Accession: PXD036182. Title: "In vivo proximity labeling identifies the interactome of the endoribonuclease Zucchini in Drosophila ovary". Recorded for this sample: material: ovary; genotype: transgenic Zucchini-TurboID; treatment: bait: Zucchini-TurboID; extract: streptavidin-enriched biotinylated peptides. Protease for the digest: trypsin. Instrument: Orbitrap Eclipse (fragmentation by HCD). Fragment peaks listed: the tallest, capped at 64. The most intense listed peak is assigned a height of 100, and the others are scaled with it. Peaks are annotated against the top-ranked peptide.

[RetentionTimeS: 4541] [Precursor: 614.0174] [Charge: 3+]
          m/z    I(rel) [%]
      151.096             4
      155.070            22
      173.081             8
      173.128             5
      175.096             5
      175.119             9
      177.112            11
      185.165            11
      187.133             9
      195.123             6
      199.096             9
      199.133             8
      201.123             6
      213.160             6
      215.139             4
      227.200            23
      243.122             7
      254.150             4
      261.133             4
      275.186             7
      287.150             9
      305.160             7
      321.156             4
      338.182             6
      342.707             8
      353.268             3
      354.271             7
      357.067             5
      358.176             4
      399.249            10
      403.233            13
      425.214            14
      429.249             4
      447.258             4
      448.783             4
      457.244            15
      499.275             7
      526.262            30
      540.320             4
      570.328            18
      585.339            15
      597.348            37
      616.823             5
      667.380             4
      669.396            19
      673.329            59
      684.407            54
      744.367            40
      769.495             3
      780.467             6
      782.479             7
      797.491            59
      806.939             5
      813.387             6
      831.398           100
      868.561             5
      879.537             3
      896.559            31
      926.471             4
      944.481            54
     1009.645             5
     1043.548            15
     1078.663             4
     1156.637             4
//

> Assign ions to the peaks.
int(LS-CO) 173.128 | y1 175.119 | int(VL-CO) 185.165 | int(LS) 201.123 | int(VL) 213.160 | y2-NH3 321.156 | y2 338.182 | b6(2+) 342.707 | int(PPY) 358.176 | b7(2+) 399.249 | y3 425.214 | b8(2+) 448.783 | int(VPPY) 457.244 | y4 526.262 | int(PPYVL) 570.328 | b5 585.339 | b6-NH3 667.380 | int(PPYVLV) 669.396 | y5 673.329 | b6 684.407 | y6 744.367 | a7 769.495 | b7-NH3 780.467 | b7 797.491 | y14(2+) 806.939 | y7-H2O 813.387 | y7 831.398 | a8 868.561 | b8-NH3 879.537 | b8 896.559 | y8-H2O 926.471 | y8 944.481 | b9 1009.645 | y9 1043.548 | b10-H2O 1078.663 | y10 1156.637

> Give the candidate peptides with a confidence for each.
KVPPYVLVLSAFTSYR 99%

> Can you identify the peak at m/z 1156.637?
The ion y10 accounts for m/z 1156.637: the last 10 residues (LVLSAFTSYR), charge 1+.